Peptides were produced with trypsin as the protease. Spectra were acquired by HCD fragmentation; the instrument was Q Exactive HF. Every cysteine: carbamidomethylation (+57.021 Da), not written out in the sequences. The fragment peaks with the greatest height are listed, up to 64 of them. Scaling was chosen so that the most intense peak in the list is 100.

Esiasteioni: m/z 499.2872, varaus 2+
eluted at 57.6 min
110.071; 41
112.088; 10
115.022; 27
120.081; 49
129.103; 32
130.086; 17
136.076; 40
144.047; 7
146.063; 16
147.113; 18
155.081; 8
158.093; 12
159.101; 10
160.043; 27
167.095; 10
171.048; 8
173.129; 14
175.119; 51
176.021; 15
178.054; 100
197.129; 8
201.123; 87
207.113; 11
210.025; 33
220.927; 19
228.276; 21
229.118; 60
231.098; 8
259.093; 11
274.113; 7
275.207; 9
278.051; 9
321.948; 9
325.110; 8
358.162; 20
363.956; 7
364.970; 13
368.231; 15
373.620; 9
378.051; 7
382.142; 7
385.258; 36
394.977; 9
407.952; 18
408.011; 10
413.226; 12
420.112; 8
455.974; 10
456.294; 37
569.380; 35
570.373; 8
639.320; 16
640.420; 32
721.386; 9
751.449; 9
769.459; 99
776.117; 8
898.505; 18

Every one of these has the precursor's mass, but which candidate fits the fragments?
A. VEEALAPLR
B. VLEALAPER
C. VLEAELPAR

(A)
For the b and y ions, the match counts are 9 for A, 2 for B and 3 for C.

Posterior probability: 99%
Labelled peaks:
175.119: y1 +R
385.258: y3 +PL
456.294: y4 +A
569.380: y5 +L
640.420: y6 +A
769.459: y7 +E
898.505: y8 +E
229.118: b2 +VE
358.162: b3 +E
158.093: y1-NH3
368.231: y3-NH3
751.449: y7-H2O
201.123: a2
231.098: EE-CO internal
259.093: EE internal
112.088: imm R-NH3